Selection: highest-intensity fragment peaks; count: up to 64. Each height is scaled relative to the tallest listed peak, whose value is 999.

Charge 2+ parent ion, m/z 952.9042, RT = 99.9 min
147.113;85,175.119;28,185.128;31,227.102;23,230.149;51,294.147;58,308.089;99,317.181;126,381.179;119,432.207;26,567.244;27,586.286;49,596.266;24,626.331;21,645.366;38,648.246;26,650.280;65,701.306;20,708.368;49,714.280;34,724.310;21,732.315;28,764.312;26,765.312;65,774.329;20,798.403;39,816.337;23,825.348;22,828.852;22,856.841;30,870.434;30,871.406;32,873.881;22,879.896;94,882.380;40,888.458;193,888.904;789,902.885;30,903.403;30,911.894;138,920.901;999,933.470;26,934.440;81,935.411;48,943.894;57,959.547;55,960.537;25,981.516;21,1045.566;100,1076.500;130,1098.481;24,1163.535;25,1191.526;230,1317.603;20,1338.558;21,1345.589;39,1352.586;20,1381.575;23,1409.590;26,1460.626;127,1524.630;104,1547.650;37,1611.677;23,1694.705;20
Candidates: {"LAEQAERYDDM[Oxidation]ADSM[Oxidation]K": "almost certain"}
Modified residues: oxidation on M11 and oxidation on M15 | Chemical formula: C76H121N21O32S2 | Intensity explained: 50% | Bond coverage: 9 of 15 | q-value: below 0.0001 | Protein match: 14-3-3 protein zeta/delta (ywhaz, B8JLJ3) | Location: 12-27 | Taxon: Danio rerio
Peak annotations:
147.113;85 <y1>,175.119;28 <unassigned>,185.128;31 <b2>,227.102;23 <unassigned>,230.149;51 <y2-CH4SO>,294.147;58 <y2>,308.089;99 <unassigned>,317.181;126 <y3-CH4SO>,381.179;119 <y3>,432.207;26 <y4-CH4SO>,567.244;27 <y5>,586.286;49 <unassigned>,596.266;24 <b10++>,626.331;21 <unassigned>,645.366;38 <unassigned>,648.246;26 <unassigned>,650.280;65 <y6-CH4SO>,701.306;20 <unassigned>,708.368;49 <unassigned>,714.280;34 <y6>,724.310;21 <unassigned>,732.315;28 <unassigned>,764.312;26 <unassigned>,765.312;65 <y7-CH4SO>,774.329;20 <unassigned>,798.403;39 <b7>,816.337;23 <unassigned>,825.348;22 <unassigned>,828.852;22 <unassigned>,856.841;30 <unassigned>,870.434;30 <unassigned>,871.406;32 <unassigned>,873.881;22 <unassigned>,879.896;94 <unassigned>,882.380;40 <unassigned>,888.458;193 <unassigned>,888.904;789 <unassigned>,902.885;30 <unassigned>,903.403;30 <unassigned>,911.894;138 <unassigned>,920.901;999 <parent-CH4SO++>,933.470;26 <unassigned>,934.440;81 <unassigned>,935.411;48 <unassigned>,943.894;57 <parent-H2O++>,959.547;55 <unassigned>,960.537;25 <unassigned>,981.516;21 <unassigned>,1045.566;100 <unassigned>,1076.500;130 <b9>,1098.481;24 <unassigned>,1163.535;25 <a10>,1191.526;230 <b10>,1317.603;20 <unassigned>,1338.558;21 <b11>,1345.589;39 <unassigned>,1352.586;20 <unassigned>,1381.575;23 <unassigned>,1409.590;26 <b12>,1460.626;127 <b13-CH4SO>,1524.630;104 <b13>,1547.650;37 <b14-CH4SO>,1611.677;23 <unassigned>,1694.705;20 <unassigned>

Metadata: The sample originates from Danio rerio. Experimental condition: material: whole brain homogenate. The enzyme used for digestion was trypsin. Data were collected on Q Exactive.